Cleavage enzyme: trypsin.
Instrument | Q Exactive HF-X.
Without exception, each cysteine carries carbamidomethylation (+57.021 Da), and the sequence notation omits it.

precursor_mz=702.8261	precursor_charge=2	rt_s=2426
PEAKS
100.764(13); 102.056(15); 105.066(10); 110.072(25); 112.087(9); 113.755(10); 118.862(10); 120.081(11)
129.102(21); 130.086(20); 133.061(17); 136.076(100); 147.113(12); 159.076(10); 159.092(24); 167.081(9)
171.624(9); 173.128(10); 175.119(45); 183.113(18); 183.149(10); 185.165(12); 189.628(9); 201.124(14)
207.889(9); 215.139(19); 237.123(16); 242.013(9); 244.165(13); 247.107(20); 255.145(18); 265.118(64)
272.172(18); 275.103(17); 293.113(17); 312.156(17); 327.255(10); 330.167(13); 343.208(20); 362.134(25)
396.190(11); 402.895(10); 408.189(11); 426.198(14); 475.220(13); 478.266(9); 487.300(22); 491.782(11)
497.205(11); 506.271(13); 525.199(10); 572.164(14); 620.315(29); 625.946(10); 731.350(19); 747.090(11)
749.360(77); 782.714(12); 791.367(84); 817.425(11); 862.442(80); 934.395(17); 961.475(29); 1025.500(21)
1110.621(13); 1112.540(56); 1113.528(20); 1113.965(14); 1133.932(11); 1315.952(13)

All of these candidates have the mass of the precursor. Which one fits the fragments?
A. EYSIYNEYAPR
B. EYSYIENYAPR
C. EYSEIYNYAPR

Option: B; peptide: EYSYIENYAPR. b and y ions matched to peaks: 8 for A, 10 for B and 8 for C.

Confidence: 99%
Assigned peaks: 102.056: a1 | 112.087: R-NH3 immonium | 136.076: Y immonium | 175.119: y1 | 255.145: y2-NH3 | 265.118: a2 | 272.172: y2 | 275.103: b2-H2O | 293.113: b2 | 343.208: y3 | 362.134: b3-H2O | 506.271: y4 | 525.199: b4-H2O | 620.315: y5 | 731.350: y6-H2O | 749.360: y6 | 862.442: y7 | 1025.500: y8 | 1112.540: y9